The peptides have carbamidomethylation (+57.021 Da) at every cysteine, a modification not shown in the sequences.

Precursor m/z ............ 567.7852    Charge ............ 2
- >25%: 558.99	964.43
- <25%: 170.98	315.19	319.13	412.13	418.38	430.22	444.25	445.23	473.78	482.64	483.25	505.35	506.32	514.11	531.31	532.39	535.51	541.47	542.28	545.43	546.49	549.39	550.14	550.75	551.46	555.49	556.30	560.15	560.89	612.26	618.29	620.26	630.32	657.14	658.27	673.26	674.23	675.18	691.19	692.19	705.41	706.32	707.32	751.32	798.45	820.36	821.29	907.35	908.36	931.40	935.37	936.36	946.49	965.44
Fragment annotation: {"y3": 319.13, "b5-H2O": 412.13, "b5": 430.22, "y5": 505.35, "y5 isotope": 506.32, "y11++": 532.39, "parent-H2O++": 558.99, "y6": 618.29, "b7": 630.32, "y7": 705.41, "y8": 820.36, "y8 isotope": 821.29, "y10": 964.43, "y10 isotope": 965.44}
Potential peptides:
  AVGSDSISVDGK - very strong
PTMs: none
Molecular formula: C46H79N13O20
Error: -0.5 ppm
Matched intensity: 63%
Bonds covered: 7 of 11
Organism: Ceratopteris richardii

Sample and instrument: This sample is of Ceratopteris richardii origin. Recorded for this sample: run type: fraction series; material: frond extract; extract: native extract, size exclusion chromatography. Digestion enzyme: trypsin. Analysis was carried out on Orbitrap Fusion. The fragment scans are low resolution (about ±0.5 m/z).